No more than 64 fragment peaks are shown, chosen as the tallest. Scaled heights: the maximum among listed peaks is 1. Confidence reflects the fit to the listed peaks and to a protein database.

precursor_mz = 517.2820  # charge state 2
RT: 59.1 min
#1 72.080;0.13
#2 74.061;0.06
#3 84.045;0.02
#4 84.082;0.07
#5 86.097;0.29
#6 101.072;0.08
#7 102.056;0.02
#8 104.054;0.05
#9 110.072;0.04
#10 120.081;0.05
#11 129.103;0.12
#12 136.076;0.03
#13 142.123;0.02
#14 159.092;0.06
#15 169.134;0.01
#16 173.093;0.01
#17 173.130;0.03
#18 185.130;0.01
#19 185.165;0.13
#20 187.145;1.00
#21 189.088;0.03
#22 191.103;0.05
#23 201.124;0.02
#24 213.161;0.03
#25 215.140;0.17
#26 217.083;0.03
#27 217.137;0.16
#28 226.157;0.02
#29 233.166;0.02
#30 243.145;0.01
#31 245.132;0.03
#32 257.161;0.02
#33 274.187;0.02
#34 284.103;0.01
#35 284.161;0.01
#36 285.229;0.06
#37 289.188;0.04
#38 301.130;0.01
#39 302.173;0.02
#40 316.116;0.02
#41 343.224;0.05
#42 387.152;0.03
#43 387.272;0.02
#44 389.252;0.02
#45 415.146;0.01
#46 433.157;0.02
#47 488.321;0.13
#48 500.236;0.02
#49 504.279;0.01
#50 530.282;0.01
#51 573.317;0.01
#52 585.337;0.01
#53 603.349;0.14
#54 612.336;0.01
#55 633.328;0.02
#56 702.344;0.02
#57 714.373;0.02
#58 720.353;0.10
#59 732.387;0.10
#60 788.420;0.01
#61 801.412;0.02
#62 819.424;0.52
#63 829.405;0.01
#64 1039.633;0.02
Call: TLSEDTIRV
Est. probability: 0.99
Calculated mass: 1032.5451 Da | Matched intensity: 65% | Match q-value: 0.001 | Source protein: Serine/threonine-protein kinase ULK2 (ULK2, Q8IYT8) | Residues: 102-110 | Species: Homo sapiens | Neutral mass: 1032.549 Da | Order not fixed by the main ion series: T1-L2, R8-V9
Marked peaks: 187.145 is a2 | 819.424 is y7 | 86.097 is Imm-L/I | 215.140 is b2 | 603.349 is y5 | 488.321 is y4 | 72.080 is Imm-V | 732.387 is y6 | 74.061 is a1 | 217.083 is SE internal | 173.130 is LS-CO internal | 189.088 is SE-CO internal | 801.412 is y7-H2O | 274.187 is y2 | 84.045 is Imm-E-H2O | 714.373 is y6-H2O | 302.173 is b3 | 201.124 is LS internal | 387.272 is y3 | 102.056 is Imm-E | 433.157 is SEDT internal | 257.161 is y2-NH3 | 284.161 is b3-H2O | 585.337 is y5-H2O

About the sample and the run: The biological material was derived from Homo sapiens. Tissue or cell lysis in CHAPS buffer, MHC I immunoprecipitation with W6/32 antibody beads, acid elution, C18 stage-tip peptide isolation; nanoLC-MS/MS on Orbitrap (Q Exactive HF / HF-X), positive mode, data-dependent acquisition. Sample details: extract: MHC class I immunoprecipitated peptides. Protease: none.